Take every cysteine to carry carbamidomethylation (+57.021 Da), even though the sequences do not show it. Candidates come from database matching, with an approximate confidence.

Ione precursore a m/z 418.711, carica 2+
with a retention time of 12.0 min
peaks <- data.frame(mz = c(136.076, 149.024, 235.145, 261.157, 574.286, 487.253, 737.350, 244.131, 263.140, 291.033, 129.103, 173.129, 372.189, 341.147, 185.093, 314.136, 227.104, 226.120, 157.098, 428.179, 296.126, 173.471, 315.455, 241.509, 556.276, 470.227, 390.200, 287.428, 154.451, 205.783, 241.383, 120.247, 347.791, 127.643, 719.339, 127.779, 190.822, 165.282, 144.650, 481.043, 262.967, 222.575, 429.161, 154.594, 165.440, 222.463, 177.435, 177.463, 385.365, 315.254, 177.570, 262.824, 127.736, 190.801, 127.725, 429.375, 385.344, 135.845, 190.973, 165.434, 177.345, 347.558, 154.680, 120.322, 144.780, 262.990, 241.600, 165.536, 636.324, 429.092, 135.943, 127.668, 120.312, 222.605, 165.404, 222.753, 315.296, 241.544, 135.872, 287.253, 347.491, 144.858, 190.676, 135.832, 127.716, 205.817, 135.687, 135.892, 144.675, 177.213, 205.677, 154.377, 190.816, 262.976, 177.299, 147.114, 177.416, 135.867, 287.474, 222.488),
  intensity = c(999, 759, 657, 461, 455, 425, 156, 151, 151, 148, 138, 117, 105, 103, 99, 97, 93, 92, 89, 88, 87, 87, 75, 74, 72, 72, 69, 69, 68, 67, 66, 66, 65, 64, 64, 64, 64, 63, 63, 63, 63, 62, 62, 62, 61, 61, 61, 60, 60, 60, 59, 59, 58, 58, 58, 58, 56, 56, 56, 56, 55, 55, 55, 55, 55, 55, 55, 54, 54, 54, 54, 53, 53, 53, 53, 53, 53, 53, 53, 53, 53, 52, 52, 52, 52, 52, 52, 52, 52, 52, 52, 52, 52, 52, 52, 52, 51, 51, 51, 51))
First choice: VYSPENK
Est. probability: 0.99
Molecular formula: C37H57N9O13 | Share of listed intensity explained: 44% | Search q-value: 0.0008 | Species: Kuenenia stuttgartiensis
What each peak is: 129.10 = y1-H2O, 136.08 = immonium Y, 147.11 = y1, 235.15 = a2, 244.13 = y4^2, 261.16 = y2, 263.14 = b2, 296.13 = internal SPE-H2O, 314.14 = internal SPE, 341.15 = internal PEN, 372.19 = y3-H2O, 390.20 = y3, 428.18 = internal SPEN, 470.23 = y4-NH3, 487.25 = y4, 556.28 = y5-H2O, 574.29 = y5, 719.34 = y6-H2O, 737.35 = y6

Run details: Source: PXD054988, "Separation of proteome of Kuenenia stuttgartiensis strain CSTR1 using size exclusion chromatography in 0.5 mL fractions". Sample species: Candidatus Kuenenia stuttgartensis. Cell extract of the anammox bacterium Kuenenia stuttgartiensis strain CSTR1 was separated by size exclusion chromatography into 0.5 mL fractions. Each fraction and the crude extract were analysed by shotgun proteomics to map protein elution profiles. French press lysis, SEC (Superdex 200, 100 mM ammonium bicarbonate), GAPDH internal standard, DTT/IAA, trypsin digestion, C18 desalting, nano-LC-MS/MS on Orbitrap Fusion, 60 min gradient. Sample details: run type: fraction series; strain: CSTR1; material: cell extract; extract: size exclusion fraction F3 (0.5 mL); fraction: F3. Protease used: trypsin. Spectra from Orbitrap Fusion, fragmentation method HCD.